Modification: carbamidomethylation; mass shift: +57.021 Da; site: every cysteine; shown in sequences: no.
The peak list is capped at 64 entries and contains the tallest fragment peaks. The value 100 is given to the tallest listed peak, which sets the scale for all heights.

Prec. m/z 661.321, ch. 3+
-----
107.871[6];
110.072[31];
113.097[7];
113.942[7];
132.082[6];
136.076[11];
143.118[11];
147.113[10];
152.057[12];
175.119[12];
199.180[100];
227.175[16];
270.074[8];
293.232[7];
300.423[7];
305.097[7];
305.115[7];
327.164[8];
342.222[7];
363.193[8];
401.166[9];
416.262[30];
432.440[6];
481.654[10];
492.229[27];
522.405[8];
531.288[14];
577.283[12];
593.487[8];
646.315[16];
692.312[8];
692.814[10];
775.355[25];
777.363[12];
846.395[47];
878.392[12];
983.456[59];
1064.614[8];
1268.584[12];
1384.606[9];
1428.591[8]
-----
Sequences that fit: {"IISN[Deamidated]GIDDGLHAEDDQLR": 0.99}
Modifications: deamidation on N4; Elemental formula: C82H132N24O33; Monoisotopic mass: 1980.9389 Da; Cleavages seen: 12 of 17; Protein match: Klotho (KL, Q9UEF7); Residues: 870-887; Observed mass: 1980.941 Da; Order taken from the database: S3-N4, G5-I6, G9-L10, Q16-L17
Marked peaks: 110.07 is imm(H), 175.12 is y1, 199.18 is a2, 227.18 is b2, 401.17 is internal N[Deamidated]GID, 416.26 is y3, 492.23 is y8^2+, 531.29 is y4, 577.28 is y10^2+, 646.32 is y5, 692.31 is y12^2+, 692.81 is y12^2+ isotope, 775.36 is y6, 777.36 is y14^2+, 846.40 is y7, 878.39 is y16^2+, 983.46 is y8, 1268.58 is y11

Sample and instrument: Organism of origin: Homo sapiens. Tissue/cell lysates in RIPA, 50 ug run on SDS-PAGE, 75-150 kDa band excised, in-gel trypsin digestion without alkylation, nanoLC Dionex Ultimate 3000 with Q Exactive PRM. Experimental condition: method: PRM, Q Exactive, gel band 75-150 kDa; material: recombinant human full-length alpha-Klotho protein (control). Fragment ions were generated by HCD.